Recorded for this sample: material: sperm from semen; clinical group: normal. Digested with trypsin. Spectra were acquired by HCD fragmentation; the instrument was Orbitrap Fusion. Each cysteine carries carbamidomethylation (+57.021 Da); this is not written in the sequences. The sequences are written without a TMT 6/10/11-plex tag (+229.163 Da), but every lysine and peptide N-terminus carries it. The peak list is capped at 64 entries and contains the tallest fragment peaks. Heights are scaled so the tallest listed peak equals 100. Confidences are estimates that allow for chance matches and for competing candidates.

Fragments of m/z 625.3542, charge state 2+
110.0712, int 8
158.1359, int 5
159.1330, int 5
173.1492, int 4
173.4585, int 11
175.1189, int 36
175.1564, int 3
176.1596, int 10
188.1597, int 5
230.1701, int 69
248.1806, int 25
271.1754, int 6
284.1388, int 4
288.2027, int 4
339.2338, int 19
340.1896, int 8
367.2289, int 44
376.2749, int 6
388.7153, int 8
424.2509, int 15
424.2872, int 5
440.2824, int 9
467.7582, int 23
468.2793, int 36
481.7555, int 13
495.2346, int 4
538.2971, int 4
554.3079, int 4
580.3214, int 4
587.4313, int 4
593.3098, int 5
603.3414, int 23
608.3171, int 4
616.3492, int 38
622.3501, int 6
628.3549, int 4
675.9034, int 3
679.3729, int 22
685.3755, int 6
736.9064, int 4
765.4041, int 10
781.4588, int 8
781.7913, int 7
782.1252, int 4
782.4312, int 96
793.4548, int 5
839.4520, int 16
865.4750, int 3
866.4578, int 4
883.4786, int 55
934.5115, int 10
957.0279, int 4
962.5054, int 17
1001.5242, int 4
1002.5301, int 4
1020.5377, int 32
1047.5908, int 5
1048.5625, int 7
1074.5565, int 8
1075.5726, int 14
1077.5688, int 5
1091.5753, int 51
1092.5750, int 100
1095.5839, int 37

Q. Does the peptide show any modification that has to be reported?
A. No, there is none to report.

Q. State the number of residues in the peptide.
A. It has 9 residues.

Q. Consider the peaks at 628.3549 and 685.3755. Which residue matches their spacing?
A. A residue mass of 57.0215, that of glycine (G), matches the observed gap of 57.0206.

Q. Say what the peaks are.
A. imm H = 110.0712 | y1 = 175.1189 | intact tag = 230.1701 | y2-NH3 = 271.1754 | int. PW = 284.1388 | y2 = 288.2027 | a1 = 339.2338 | b5²⁺ = 340.1896 | b1 = 367.2289 | b6²⁺ = 388.7153 | a2 = 440.2824 | b2 = 468.2793 | b7²⁺ = 481.7555 | int. PGGPW = 495.2346 | b8²⁺ = 538.2971 | y4-NH3 = 554.3079 | int. PGGPWI = 608.3171 | precursor-H2O²⁺ = 616.3492 | b4 = 622.3501 | y5 = 628.3549 | b5 = 679.3729 | y6 = 685.3755 | y7-NH3 = 765.4041 | y7 = 782.4312 | y8-H2O = 865.4750 | y8-NH3 = 866.4578 | y8 = 883.4786 | a7 = 934.5115 | b7 = 962.5054

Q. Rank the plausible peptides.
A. HTPGGPWIR (firm)

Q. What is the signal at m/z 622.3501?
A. Ion b4 is the peak at m/z 622.3501: the first 4 residues (HTPG), charge 1+.

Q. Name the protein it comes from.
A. Mannose-1-phosphate guanylyltransferase regulatory subunit alpha (GMPPA, Q96IJ6), residues 276 to 284.

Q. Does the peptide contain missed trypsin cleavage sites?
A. Zero.